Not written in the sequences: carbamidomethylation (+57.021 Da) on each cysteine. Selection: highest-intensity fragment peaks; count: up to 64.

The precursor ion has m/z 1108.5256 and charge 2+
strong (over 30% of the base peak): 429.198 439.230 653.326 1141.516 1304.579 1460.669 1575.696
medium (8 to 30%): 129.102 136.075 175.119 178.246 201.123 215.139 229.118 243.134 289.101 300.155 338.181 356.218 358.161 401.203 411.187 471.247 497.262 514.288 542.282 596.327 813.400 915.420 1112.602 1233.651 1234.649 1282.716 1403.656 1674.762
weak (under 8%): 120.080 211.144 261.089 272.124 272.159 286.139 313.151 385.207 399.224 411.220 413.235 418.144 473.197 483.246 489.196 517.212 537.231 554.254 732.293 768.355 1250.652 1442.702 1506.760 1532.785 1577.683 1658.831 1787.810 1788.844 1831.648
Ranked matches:
1) ADLELVDGVYPEFDVDTYR - confident, 99%
PTMs: none; Chemical formula: C100H146N22O35; Precursor mass error: +2.1 ppm; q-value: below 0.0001; Order taken from the database: A1-L3, P11-E12
Assignments: [(175.12, "y1"), (338.18, "y2"), (439.23, "y3"), (554.25, "y4"), (653.33, "y5"), (768.36, "y6"), (915.42, "y7"), (1141.52, "y9"), (1304.58, "y10"), (1403.66, "y11"), (1460.67, "y12"), (1575.70, "y13"), (1674.76, "y14"), (300.16, "b3"), (429.20, "b4"), (542.28, "b5"), (813.40, "b8"), (537.23, "y4-NH3"), (411.19, "b4-H2O"), (272.16, "a3"), (401.20, "a4"), (514.29, "a5"), (201.12, "internal DL-CO"), (215.14, "internal LE-CO"), (229.12, "internal DL"), (243.13, "internal LE"), (272.12, "internal VDG"), (356.22, "internal LEL"), (358.16, "internal DLE"), (385.21, "internal LVDG"), (471.25, "internal DLEL"), (489.20, "internal PEFD"), (120.08, "F immonium"), (136.08, "Y immonium")]

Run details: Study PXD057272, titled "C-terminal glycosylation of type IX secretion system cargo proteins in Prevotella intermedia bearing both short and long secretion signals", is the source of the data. Organism: Prevotella intermedia ATCC 25611 = DSM 20706. The sample: strain: ATCC 25611; medium: brain-heart infusion and tryptic soy broth with hemin, vitamin K and cysteine; time: 24 h growth. Digestion enzyme: trypsin. Note that the instrument was Orbitrap Fusion Lumos.